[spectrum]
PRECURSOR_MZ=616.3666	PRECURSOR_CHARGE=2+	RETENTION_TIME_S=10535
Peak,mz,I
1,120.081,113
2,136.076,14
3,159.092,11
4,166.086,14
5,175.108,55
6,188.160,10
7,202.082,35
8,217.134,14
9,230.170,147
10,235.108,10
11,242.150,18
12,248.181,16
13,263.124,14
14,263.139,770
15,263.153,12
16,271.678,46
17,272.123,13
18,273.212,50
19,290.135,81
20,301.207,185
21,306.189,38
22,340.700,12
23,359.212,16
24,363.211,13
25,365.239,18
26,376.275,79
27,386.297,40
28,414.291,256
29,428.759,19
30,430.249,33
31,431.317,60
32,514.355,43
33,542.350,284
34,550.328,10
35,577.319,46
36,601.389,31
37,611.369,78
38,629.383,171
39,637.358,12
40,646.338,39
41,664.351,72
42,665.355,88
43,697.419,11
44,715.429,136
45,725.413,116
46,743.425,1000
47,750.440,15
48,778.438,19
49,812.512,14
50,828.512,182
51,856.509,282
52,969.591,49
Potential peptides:
1. (+229.16)-ALQSNIIPF, 99%
PTMs: a TMT 6/10/11-plex tag on the N-terminus
Error: +0.9 ppm
Matched intensity: 81%
Backbone bonds with an ion: 8 of 8
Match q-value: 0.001
Source protein: Importin subunit beta-1 (KPNB1, Q14974)
Protein positions: 680-688
Measured neutral mass: 1230.719 Da
Explained peaks:
  743.425 b5
  263.139 y2
  542.350 b3
  856.509 b6
  414.291 b2
  301.207 b1
  828.512 a6
  629.383 b4
  230.170 intact tag
  715.429 a5
  725.413 b5-H2O
  120.081 imm F
  611.369 b4-H2O
  273.212 a1
  969.591 b7
  514.355 a3
  386.297 a2
  202.082 int. SN
  601.389 a4
  242.150 int. LQ
  166.086 y1

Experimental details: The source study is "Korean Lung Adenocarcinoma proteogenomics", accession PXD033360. The sample material stems from Homo sapiens. Conditions of this sample: material: lung tissue; clinical group: never-smoker lung adenocarcinoma without EGFR or ALK alteration; extract: tryptic peptides, high-pH reversed-phase fraction, global proteome; fraction: 13. The enzyme used for digestion was trypsin. MS/MS on Q Exactive, fragmentation by HCD.